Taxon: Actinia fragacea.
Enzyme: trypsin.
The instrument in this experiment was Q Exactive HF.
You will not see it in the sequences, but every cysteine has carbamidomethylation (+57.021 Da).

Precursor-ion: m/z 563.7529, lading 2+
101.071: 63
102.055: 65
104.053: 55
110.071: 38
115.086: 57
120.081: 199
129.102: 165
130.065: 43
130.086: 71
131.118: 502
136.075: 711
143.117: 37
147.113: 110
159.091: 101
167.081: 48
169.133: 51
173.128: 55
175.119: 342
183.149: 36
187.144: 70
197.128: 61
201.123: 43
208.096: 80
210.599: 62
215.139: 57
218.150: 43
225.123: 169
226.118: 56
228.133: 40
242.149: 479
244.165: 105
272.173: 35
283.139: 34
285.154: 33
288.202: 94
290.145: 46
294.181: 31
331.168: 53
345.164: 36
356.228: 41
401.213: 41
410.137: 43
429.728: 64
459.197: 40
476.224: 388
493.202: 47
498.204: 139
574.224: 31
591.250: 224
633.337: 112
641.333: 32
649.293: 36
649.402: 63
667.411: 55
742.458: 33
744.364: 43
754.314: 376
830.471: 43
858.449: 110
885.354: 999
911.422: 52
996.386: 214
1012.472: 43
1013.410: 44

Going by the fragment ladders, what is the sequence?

Precursor (2+) at m/z 563.7529: neutral mass 1125.491 Da.

Series: y; read from: C-terminus; start: water plus a proton (19.018):
y1 175.119: +156.101 = R
y2 290.145: +115.026 = D
y3 476.224: +186.079 = W
y4 591.250: +115.026 = D
y5 754.314: +163.064 = Y
y6 885.354: +131.040 = M
y7 1013.410: +128.056 = Q
From the final y ion to the full peptide (MH+): 113.09 = L/I

The matched peptide reads LQMYDWDR and has a calculated mass of 1125.491 Da. The mass differences alone cannot distinguish L from I.

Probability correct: 0.99
Peak labels:
101.071 immonium Q
104.053 immonium M
136.075 immonium Y
159.091 immonium W
175.119 y1
225.123 b2-NH3
242.149 b2
290.145 y2
410.137 internal MYD
459.197 y3-NH3
476.224 y3
498.204 y7-H2O^2
574.224 y4-NH3
591.250 y4
754.314 y5
885.354 y6
996.386 y7-NH3
1013.410 y7
Apparently also in the isolation window: KLNPLTYPQGLNMAK (3+), giving y1 147.113, y2 218.150, b3 356.228, y6 633.337, b6 667.411, b7 830.471, y8 858.449